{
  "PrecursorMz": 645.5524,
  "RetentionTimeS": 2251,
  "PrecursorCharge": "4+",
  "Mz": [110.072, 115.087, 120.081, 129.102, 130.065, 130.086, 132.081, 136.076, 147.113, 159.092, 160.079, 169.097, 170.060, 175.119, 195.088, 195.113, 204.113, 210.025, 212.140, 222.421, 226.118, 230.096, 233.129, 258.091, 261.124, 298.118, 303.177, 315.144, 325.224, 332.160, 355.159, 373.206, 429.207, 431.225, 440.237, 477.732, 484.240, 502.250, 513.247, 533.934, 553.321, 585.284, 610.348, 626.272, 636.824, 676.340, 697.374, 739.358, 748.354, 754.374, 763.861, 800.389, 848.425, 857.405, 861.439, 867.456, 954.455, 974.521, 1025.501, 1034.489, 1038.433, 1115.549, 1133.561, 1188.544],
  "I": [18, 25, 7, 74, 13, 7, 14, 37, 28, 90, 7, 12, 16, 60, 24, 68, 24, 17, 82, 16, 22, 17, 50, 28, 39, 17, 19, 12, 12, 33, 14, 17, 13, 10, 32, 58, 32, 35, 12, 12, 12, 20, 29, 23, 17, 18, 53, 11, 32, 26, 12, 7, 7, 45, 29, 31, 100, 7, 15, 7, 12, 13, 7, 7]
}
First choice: WQGHEGDIDKGAPYAPC(+57.02)SGIHQR
Posterior probability: 99%
Competing matches: n/a
PTMs: carbamidomethylation on C17 | Monoisotopic mass: 2578.1772 Da | Precursor mass error: +1.3 ppm | Share of listed intensity explained: 52% | Cleavages seen: 12 of 22 | Source protein: Beta-1,3-galactosyl-O-glycosyl-glycoprotein beta-1,6-N-acetylglucosaminyltransferase 3 (GCNT3, O95395) | Residues: 366-388 | Protein's organism: Homo sapiens | Residues whose order the peaks leave open: W1-Q2, G3-D9, K10-P13
Annotated peaks:
imm H	110.072
imm Y	136.076
imm W	159.092
int(AP)	169.097
y1	175.119
int(GH)	195.088
int(GAP)	226.118
int(PC(+57.02)-CO)	230.096
y6(3+)	233.129
int(PC(+57.02))	258.091
int(PY)	261.124
b2-NH3	298.118
y2	303.177
b2	315.144
int(APY)	332.160
y7(2+)	429.207
y3	440.237
y8(2+)	477.732
y9(2+)	513.247
y4	553.321
y5	610.348
y6	697.374
y7	857.405
y8	954.455
y9	1025.501
b9	1038.433
y10	1188.544

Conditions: The sample was sourced from Homo sapiens. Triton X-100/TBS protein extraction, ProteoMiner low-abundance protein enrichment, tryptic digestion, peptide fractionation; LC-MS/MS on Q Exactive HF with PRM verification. Sample details: material: colon tissue; method: LC-MS/MS, Q Exactive HF. Proteolysis: trypsin. Note that fragmentation was by HCD.